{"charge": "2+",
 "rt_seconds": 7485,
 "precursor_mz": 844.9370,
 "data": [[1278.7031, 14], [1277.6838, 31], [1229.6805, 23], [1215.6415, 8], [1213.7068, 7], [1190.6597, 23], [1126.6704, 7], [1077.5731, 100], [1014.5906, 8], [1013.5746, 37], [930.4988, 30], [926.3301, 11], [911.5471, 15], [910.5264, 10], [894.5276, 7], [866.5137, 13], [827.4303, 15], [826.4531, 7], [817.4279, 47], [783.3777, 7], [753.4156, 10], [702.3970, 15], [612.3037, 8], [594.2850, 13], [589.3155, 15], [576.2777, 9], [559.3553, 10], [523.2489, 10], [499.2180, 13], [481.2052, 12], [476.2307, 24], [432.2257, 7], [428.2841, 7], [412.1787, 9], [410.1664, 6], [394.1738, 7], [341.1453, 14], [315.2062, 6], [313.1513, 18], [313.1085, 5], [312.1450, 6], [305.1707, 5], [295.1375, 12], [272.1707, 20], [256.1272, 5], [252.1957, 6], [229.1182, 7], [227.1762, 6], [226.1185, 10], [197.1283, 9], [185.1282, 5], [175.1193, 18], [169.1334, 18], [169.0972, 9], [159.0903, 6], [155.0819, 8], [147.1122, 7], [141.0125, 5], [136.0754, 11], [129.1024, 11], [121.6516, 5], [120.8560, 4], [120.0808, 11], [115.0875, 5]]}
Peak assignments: {"175.1193": "y1", "272.1707": "y2", "476.2307": "y4", "589.3155": "y5", "702.3970": "y6", "817.4279": "y7", "930.4988": "y8", "1077.5731": "y9", "1190.6597": "y10", "1277.6838": "y11", "341.1453": "b4", "412.1787": "b5", "499.2180": "b6", "612.3037": "b7", "866.5137": "y8-CH4SO", "1013.5746": "y9-CH4SO", "394.1738": "b5-H2O", "481.2052": "b6-H2O", "594.2850": "b7-H2O", "313.1513": "a4", "155.0819": "int(GP)", "169.0972": "int(PA)", "226.1185": "int(GPA)", "227.1762": "int(II)", "229.1182": "int(ID)", "256.1272": "int(PAS)", "120.0808": "immonium F"}
Candidates:
1. ADGPASIFIDIIGM(+15.99)PR (high)
Modified residues: oxidation on M14
Formula: C75H121N19O23S
Calculated monoisotopic mass: 1687.8603 Da
Precursor error: -0.5 ppm
Backbone bonds with an ion: 11 of 15
Protein: Uncharacterized protein (RL1150, Q1MK61)
Position in protein: 156-171
Species: Rhizobium johnstonii
Order not fixed by the main ion series: A1-P4, G13-M14

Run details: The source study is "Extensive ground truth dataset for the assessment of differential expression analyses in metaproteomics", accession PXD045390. Cleavage enzyme: trypsin. Instrument: Orbitrap Exploris 480; fragmentation: HCD.